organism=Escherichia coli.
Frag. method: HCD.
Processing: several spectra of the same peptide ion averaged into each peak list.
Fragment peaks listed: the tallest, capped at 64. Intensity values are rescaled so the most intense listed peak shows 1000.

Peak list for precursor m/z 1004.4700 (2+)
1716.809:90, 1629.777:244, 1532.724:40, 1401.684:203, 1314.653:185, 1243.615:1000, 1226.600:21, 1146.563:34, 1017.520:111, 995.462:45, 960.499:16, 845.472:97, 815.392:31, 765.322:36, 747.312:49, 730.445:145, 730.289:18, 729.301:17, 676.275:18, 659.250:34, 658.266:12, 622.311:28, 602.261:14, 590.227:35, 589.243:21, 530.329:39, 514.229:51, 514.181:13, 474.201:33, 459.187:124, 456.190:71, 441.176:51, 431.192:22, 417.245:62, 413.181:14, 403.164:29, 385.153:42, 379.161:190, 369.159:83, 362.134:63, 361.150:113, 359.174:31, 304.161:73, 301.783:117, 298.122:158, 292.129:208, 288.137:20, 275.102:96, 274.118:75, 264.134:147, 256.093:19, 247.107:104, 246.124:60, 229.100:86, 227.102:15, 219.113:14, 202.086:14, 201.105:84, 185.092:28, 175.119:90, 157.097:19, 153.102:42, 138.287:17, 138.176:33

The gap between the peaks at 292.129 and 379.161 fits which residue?
Between the peaks lies a gap of 87.032, matching serine (S), for which the residue mass is 87.032.

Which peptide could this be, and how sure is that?
QYSPMSAPEGDDSLLIER, very high, 99%

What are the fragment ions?
157.097 internal SP-28, 175.119 y1, 185.092 internal SP, 201.105 internal PM-28, 227.102 internal PE, 229.100 internal PM, 264.134 a2, 274.118 b2-18, 275.102 b2-17, 292.129 b2, 304.161 y2, 361.150 b3-18, 362.134 b3-17, 379.161 b3, 403.164 internal SPMS, 417.245 y3, 459.187 b4-17, 514.181 internal PEGDD, 530.329 y4, 589.243 b5-18, 590.227 b5-17, 622.311 y11^2, 676.275 b6-18, 730.445 y6, 747.312 b7-18, 765.322 b7, 815.392 y15^2, 845.472 y7, 960.499 y8, 995.462 precursor-18^2, 1017.520 y9, 1146.563 y10, 1226.600 y11-17, 1243.615 y11, 1314.653 y12, 1401.684 y13, 1532.724 y14, 1629.777 y15, 1716.809 y16